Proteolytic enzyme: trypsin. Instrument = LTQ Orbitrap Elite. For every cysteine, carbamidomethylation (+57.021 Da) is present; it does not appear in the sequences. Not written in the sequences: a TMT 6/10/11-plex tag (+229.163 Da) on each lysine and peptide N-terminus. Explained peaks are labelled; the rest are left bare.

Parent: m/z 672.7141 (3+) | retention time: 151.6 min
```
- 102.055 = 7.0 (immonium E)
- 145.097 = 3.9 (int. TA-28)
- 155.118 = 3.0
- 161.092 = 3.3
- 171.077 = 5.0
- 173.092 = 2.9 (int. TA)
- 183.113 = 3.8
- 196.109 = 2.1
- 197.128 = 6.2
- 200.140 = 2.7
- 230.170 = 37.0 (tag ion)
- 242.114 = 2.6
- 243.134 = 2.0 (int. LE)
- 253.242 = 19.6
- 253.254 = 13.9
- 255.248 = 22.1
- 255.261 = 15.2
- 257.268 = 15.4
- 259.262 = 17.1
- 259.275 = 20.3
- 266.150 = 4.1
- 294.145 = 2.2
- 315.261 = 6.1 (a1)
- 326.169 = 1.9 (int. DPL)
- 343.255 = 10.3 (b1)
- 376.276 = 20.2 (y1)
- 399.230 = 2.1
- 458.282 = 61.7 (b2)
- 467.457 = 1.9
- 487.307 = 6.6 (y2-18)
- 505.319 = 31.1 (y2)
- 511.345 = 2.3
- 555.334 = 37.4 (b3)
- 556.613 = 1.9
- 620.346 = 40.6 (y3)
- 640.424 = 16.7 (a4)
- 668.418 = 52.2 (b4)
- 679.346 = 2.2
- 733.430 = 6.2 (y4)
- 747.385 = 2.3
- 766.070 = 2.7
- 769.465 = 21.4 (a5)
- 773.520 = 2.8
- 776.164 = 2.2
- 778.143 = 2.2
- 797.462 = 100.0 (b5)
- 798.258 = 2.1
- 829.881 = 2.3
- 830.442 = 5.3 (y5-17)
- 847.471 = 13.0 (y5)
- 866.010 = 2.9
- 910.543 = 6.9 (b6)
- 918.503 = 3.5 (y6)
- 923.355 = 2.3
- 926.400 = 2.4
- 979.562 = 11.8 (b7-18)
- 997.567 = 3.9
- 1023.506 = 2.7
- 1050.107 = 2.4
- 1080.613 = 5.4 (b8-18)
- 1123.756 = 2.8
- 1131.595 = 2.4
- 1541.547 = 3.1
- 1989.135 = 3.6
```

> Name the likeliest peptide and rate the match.
LDPLEISTANLDEK - 0.99

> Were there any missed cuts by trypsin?
No, none.

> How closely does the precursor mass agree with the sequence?
Error +0.6 ppm vs. calculated m/z 672.7137.